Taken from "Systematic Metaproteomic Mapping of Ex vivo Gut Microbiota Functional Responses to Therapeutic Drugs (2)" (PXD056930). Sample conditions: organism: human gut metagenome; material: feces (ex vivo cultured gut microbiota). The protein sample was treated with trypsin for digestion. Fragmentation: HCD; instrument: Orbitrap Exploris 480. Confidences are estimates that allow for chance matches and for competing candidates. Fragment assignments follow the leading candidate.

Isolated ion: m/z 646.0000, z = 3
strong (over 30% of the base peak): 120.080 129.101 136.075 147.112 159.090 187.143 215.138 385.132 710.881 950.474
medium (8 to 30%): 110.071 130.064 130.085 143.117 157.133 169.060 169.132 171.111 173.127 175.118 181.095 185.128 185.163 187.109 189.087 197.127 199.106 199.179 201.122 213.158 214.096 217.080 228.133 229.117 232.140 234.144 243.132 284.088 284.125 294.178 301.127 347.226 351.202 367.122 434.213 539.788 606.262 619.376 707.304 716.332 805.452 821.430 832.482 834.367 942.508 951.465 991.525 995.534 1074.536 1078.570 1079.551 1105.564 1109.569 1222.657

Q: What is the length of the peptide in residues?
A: Number of residues: 17.

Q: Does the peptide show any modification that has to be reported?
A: No, there is none to report.

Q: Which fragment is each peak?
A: y1 = 147.112 | y2 = 234.144 | y3 = 347.226 | y8 = 995.534 | y9 = 1109.569 | y10 = 1222.657 | y12++ = 710.881 | y1-H2O = 129.101 | y1-NH3 = 130.085 | b2-H2O = 169.060 | b3-H2O = 284.088 | b4-H2O = 385.132 | imm. Y = 136.075

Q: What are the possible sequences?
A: EGDTLPTLNYEKLDISK
Reliability: 99%
Alternative assignments: none close

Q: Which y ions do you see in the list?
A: y1, y2, y3, y8, y9, y10 and y12.